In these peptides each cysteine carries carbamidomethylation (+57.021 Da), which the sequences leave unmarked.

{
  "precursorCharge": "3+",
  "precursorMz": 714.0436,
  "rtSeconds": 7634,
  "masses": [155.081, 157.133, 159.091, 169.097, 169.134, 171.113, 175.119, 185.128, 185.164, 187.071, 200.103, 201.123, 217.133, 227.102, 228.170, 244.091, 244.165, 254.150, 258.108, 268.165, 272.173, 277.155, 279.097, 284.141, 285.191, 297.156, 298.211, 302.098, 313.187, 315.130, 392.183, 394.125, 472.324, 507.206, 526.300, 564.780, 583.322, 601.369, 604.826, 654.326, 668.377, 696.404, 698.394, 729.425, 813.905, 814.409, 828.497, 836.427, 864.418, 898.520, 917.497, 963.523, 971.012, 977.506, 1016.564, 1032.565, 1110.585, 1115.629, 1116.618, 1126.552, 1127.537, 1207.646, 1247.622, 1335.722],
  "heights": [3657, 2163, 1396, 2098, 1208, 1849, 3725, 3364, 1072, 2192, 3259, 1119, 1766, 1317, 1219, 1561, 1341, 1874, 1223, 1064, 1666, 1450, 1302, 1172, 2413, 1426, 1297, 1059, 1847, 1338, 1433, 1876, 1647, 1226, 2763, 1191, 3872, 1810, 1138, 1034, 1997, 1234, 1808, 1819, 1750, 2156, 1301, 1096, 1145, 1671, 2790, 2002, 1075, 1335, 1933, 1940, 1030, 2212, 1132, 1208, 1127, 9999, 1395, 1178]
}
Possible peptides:
* AGADDYLVKPFSFQELLAR	firm
Matched intensity: 32%; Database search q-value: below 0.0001; Protein: DNA-binding response regulator (SPO1624, Q5LSZ0); Residues: 95-113; Neutral mass: 2139.109 Da
Peaks accounted for: 175.119 -> y1, 472.324 -> y4, 601.369 -> y5, 729.425 -> y6, 963.523 -> y8, 1110.585 -> y9, 1207.646 -> y10, 668.377 -> y11^2, 971.012 -> y16^2, 200.103 -> b3, 315.130 -> b4, 244.091 -> internal-GAD, 298.211 -> internal-LLA, 302.098 -> internal-ADD, 392.183 -> internal-DYL, 394.125 -> internal-DDY, 507.206 -> internal-DDYL

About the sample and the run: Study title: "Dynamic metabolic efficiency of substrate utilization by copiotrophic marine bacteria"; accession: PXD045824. The study covers Alteromonas macleodii and Ruegeria pomeroyi DSS-3. Sample details: strain: DSS-3; material: cells; medium: glucose + acetate. Digested with trypsin. Acquired on Orbitrap Fusion.